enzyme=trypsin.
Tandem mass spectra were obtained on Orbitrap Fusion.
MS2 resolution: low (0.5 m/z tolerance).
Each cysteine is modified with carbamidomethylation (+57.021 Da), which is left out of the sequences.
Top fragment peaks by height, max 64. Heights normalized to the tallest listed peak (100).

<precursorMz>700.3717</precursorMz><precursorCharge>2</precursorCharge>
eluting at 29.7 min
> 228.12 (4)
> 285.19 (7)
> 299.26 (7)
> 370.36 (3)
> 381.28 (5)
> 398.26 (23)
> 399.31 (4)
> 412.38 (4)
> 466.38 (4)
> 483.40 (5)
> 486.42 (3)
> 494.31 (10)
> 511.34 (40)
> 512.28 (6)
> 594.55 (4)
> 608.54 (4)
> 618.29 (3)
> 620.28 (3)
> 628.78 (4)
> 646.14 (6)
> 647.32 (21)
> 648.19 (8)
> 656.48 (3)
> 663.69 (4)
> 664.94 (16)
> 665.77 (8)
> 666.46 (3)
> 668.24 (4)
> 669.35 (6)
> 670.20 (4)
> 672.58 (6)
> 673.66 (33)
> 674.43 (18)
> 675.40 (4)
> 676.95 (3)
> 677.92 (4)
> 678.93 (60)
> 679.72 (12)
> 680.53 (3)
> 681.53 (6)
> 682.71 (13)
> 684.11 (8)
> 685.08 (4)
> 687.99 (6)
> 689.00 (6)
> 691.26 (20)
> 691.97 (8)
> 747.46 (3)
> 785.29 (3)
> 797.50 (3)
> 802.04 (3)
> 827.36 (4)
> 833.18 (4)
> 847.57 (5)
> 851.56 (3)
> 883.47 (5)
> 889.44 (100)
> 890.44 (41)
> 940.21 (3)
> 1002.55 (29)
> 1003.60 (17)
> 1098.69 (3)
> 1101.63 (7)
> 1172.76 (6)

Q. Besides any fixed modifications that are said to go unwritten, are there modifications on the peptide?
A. Modifications to report: none.

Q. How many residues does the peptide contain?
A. Length: 12 residues.

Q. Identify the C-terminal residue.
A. R, that is, arginine.

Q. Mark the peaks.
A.
- 228.12: b2
- 299.26: b3
- 370.36: a4
- 381.28: b4-NH3
- 398.26: b4
- 399.31: b4 iso1
- 466.38: y4
- 483.40: a5
- 494.31: b5-NH3
- 511.34: b5
- 512.28: b5 iso1
- 608.54: b6
- 691.26: p-H2O^2
- 889.44: y7
- 890.44: y7 iso1
- 1002.55: y8
- 1003.60: y8 iso1
- 1101.63: y9
- 1172.76: y10

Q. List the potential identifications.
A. INAVIPYYGYAR
ID confidence: high, 99%

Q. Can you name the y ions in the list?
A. y4, y7, y8, y9 and y10.

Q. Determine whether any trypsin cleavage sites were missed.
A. Missed sites: 0.

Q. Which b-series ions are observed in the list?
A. b2, b3, b4, b5 and b6.

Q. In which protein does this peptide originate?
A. Ribose-phosphate pyrophosphokinase (prs, A0AAC9QT26), residues 89 to 100.